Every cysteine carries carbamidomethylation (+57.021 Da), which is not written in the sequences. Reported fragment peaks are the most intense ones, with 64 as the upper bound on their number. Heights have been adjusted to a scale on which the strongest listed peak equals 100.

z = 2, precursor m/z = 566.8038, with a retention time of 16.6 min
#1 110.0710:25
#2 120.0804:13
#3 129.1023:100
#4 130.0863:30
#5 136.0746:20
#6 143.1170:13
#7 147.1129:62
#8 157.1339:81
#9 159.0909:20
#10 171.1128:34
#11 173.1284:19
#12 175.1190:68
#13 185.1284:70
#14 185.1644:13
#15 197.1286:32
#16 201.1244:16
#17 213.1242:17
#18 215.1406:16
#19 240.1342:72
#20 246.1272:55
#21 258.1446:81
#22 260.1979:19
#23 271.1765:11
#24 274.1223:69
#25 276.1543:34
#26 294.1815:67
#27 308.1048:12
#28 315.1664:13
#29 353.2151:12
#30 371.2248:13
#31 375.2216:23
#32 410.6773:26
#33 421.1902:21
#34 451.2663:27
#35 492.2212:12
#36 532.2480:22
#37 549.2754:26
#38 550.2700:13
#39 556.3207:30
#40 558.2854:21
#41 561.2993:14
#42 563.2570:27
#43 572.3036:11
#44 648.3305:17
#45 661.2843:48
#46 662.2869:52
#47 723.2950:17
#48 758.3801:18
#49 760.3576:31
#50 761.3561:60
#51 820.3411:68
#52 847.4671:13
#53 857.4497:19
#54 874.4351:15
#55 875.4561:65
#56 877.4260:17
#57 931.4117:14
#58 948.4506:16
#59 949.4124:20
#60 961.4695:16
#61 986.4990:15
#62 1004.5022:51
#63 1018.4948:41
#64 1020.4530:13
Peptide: KEINSWVEK 99%
Modified residues: none
Monoisotopic mass: 1131.5924 Da
Explained intensity: 35%
Bonds covered: 8 of 8
Protein: Serpin B10 (SERPINB10, A5PJK0)
Position in protein: 152-160
Organism: Bos taurus
Stretches of unproven order: none
Identified fragments: 129.1023 (y1-H2O), 258.1446 (b2), 240.1342 (b2-H2O), 875.4561 (y7), 147.1129 (y1), 1004.5022 (y8), 276.1543 (y2), 130.0863 (y1-NH3), 375.2216 (y3), 558.2854 (precursor-NH3 2+), 159.0909 (W immonium), 857.4497 (b7), 758.3801 (b6), 648.3305 (y5), 986.4990 (b8), 561.2993 (y4), 371.2248 (b3), 315.1664 (internal INS), 353.2151 (b3-H2O), 572.3036 (b5)

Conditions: The sample was obtained from Bos taurus. Experimental condition: strain: Holstein; material: rumen epithelium. Digestion enzyme: trypsin. Instrument and fragmentation method: Q Exactive HF, HCD.